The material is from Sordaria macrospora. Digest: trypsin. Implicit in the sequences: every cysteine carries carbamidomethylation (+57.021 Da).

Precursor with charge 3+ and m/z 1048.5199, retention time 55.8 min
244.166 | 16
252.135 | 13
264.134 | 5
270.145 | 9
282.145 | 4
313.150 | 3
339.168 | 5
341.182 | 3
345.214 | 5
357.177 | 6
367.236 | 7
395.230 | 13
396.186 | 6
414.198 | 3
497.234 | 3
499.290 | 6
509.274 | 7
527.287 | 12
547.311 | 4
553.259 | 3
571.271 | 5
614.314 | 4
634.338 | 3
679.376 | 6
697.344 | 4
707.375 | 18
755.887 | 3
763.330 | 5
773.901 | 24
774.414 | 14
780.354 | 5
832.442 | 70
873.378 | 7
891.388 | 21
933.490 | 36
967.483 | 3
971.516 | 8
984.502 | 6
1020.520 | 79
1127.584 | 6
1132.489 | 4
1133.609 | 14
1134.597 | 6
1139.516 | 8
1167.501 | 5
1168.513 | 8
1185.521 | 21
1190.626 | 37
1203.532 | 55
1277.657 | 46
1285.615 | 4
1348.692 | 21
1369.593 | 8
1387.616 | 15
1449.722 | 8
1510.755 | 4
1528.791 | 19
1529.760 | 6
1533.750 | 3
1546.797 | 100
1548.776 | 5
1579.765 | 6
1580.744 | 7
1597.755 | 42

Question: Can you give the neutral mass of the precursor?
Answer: A neutral mass of 3142.538 Da follows from (m/z − 1.00728) × 3.

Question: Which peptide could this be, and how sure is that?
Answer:
- LSSAAGEM(ox)QPSGAPSPIPTASGLSTPTSTTTPK	0.99

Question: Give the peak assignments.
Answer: 1546.797 y16+, 1020.520 y10+, 832.442 y8+, 1203.532 b13+, 1277.657 y13+, 1597.755 b17+, 1190.626 y12+, 933.490 y9+, 773.901 y16++, 1185.521 b13-H2O+, 891.388 b9+, 1348.692 y14+, 1528.791 y16-H2O+, 244.166 y2+, 1387.616 b15+, 1133.609 y11+, 395.230 PSPI internal, 270.145 b3-H2O+, 1369.593 b15-H2O+, 873.378 b9-H2O+, 357.177 PTAS internal, 1529.760 y16-NH3+, 264.134 PSP-H2O internal, 345.214 y3+, 763.330 b8+, 547.311 y5+, 1132.489 b12+, 282.145 PSP internal, 634.338 y6+, 1533.750 b17-CH4SO+, 414.198 PTASG internal, 341.182 b4-H2O+, 497.234 PSGAPS internal, 313.150 QPS internal

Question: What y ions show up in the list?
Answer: y2, y3, y5, y6, y8, y9, y10, y11, y12, y13, y14 and y16.

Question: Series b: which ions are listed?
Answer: b8, b9, b12, b13, b15 and b17.